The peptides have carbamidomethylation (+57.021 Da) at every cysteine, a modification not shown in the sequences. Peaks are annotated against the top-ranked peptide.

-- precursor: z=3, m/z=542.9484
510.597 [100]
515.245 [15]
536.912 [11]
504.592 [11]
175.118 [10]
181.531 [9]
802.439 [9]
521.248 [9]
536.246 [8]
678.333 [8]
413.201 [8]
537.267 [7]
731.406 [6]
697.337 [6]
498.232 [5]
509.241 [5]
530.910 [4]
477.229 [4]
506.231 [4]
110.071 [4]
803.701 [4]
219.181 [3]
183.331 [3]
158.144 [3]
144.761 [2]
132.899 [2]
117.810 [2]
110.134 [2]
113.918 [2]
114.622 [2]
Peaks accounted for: 175.118 y1 +R, 731.406 y6, 802.439 y7 +A, 697.337 b7, 413.201 b8^2 +Q, 506.231 b10^2 +AD, 537.267 precursor-NH3^3, 110.071 imm(H)
Match: RSASASHQADIKEAR
Match confidence: probable
Competing matches: none in contention
Calculated monoisotopic mass: 1625.8234 Da
Mass error: -0.0 ppm
Bond coverage: 5 of 14
From protein: Delta(14)-sterol reductase LBR (LBR, Q14739)
Protein's organism: Homo sapiens
Observed mass: 1625.823 Da
Order not shown by the fragments: R1-H7, I11-A14

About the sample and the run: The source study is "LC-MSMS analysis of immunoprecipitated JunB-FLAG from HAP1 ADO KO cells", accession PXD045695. Species of origin: Homo sapiens. Sample details: strain: HAP1; material: cells; genotype: ADO knockout, transfected with JUNB-FLAG plasmid; health: chronic myelogenous leukemia derived cell line; treatment: non-targeting control siRNA; dose: 25 nM siRNA; medium: IMDM; extract: JUNB-FLAG immunoprecipitation (Flag-Trap), Arg-C digest. The peptide ions were fragmented by HCD; the mass spectrometer was Orbitrap Eclipse.